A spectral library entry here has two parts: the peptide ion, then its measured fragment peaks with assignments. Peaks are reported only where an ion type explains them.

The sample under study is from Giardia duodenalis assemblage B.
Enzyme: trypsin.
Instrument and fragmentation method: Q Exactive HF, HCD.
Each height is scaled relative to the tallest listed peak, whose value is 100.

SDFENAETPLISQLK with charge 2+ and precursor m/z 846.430
120.0810[100] [Imm-F]
129.1024[10] [y1-H2O]
130.0866[5] [y1-NH3]
147.1127[11] [y1]
173.1282[9] [int(IS-CO)]
183.1488[5] [int(PL-CO)]
186.0875[7] [int(NA)]
201.1226[10] [int(IS)]
203.0663[15] [b2]
211.1439[7] [int(PL)]
216.0981[12] [int(SQ)]
244.0923[5] [int(EN)]
249.1230[10] [int(FE-CO)]
260.1969[11] [y2]
277.1183[28] [int(FE)]
297.1197[6] [int(ENA-H2O)]
315.1289[6] [int(ENA)]
324.2281[6] [int(PLI)]
329.1848[6] [int(ISQ)]
332.1230[5] [b3-H2O]
350.1347[23] [b3]
371.2300[5] [y3-NH3]
388.2550[8] [y3]
391.1603[13] [int(FEN)]
392.1466[6] [int(DFE)]
451.1827[5] [a4]
461.1661[5] [b4-H2O]
462.1990[5] [int(FENA)]
475.2872[64] [y4]
479.1772[12] [b4]
539.3188[8] [int(PLISQ)]
576.1935[18] [b5-NH3]
588.3713[15] [y5]
593.2158[4] [b5]
646.2431[4] [b6-H2O]
647.2299[12] [b6-NH3]
652.4028[6] [int(PLISQL)]
664.2573[15] [b6]
798.5082[85] [y7]
899.5567[50] [y8]
1010.5936[10] [y9-H2O]
1028.5988[49] [y9]
1099.6357[30] [y10]
1213.6794[32] [y11]
1342.7224[8] [y12]
Match confidence: confident

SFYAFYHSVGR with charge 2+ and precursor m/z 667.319
110.0716[24] [Imm-H]
120.0811[29] [Imm-F]
136.0758[100] [Imm-Y]
175.1192[19] [y1]
207.1129[59] [a2]
232.1411[5] [y2]
235.1077[33] [b2]
244.1294[11] [int(SVG)]
278.1552[7] [y5^2]
398.1706[20] [b3]
400.2301[12] [y4-H2O]
418.2400[18] [y4]
433.2223[8] [y7^2]
468.7410[8] [y8^2]
469.2030[8] [b4]
550.2694[16] [y9^2]
555.3004[24] [y5]
718.3625[28] [y6]
865.4319[30] [y7]
936.4689[30] [y8]
1099.5300[23] [y9]
Match confidence: confident

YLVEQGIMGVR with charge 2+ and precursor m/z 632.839
101.0715[14] [Imm-Q]
102.0556[27] [Imm-E]
104.0533[13] [Imm-M]
136.0758[100] [Imm-Y]
175.1193[50] [y1]
249.1597[92] [a2]
277.1546[72] [b2]
331.2100[10] [y3]
357.1754[10] [int(VEQ)]
462.2519[13] [y4]
760.4128[39] [y7]
889.4562[60] [y8]
988.5239[59] [y9]
Match confidence: confident

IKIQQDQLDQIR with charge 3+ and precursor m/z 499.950
129.1124[10] [Imm-R]
158.0935[6] [y1-NH3]
175.1188[44] [y1]
242.1860[19] [b2]
271.1763[6] [y2-NH3]
288.2024[14] [y2]
399.2338[10] [y3-NH3]
416.2616[44] [y3]
485.2342[6] [int(IQQD)]
531.2887[100] [y4]
644.3718[44] [y5]
684.3685[7] [y11-NH3^2]
692.8841[7] [y11^2]
726.4130[7] [b6]
755.4000[13] [y6-NH3]
772.4225[11] [y6]
837.4440[8] [b7-NH3]
854.4675[11] [b7]
887.4496[9] [y7]
Match confidence: confident